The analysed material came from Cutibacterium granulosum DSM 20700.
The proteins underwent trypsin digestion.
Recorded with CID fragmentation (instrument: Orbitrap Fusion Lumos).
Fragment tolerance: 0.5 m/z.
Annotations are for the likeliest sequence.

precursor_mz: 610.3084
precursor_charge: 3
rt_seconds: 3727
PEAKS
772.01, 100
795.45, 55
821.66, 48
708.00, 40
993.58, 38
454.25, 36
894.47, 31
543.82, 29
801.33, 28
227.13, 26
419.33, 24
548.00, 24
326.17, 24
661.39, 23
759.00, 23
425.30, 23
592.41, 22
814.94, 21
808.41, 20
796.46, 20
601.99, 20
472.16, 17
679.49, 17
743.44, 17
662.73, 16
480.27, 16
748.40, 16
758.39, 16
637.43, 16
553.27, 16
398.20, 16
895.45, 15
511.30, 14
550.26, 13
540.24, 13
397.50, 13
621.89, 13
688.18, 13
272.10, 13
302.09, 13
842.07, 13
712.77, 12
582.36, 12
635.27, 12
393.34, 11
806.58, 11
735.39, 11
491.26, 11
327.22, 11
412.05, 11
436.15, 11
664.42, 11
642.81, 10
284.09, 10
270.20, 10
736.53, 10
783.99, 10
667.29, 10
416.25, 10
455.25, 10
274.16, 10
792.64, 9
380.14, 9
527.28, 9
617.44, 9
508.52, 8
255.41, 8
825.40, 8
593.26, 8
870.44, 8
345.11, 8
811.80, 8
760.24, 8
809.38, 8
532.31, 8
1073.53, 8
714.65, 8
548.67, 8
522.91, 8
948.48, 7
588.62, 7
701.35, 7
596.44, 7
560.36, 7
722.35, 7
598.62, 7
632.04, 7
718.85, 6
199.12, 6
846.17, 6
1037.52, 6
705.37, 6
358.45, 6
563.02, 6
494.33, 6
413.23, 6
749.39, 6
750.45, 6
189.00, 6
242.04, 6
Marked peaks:
| m/z | ion |
|---|---|
| 454.25 | b5-H2O or b9²⁺ |
| 548.00 | b11²⁺ |
| 472.16 | b5 |
| 679.49 | y12²⁺ |
| 302.09 | b3 |
| 842.07 | b16²⁺ |
| 635.27 | b6 |
| 393.34 | y3 |
| 806.58 | y7 |
| 735.39 | y6 |
| 284.09 | b3-H2O |
| 274.16 | a3 |
| 792.64 | b15²⁺ |
| 596.44 | b12-H2O²⁺ |
| 718.85 | b14²⁺ |
| 189.00 | b2 |
Hits:
1. TSIAVYADSDADNLFVK, probability 90%
Chemical formula: C81H125N19O29 | Monoisotopic mass: 1827.8891 Da | Precursor error: +7.8 ppm | Cleavages seen: 9 of 16 | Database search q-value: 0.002 | Source protein: biotin carboxylase (H641_06855, U1F989) | Position in protein: 30-46 | Taxon: Cutibacterium granulosum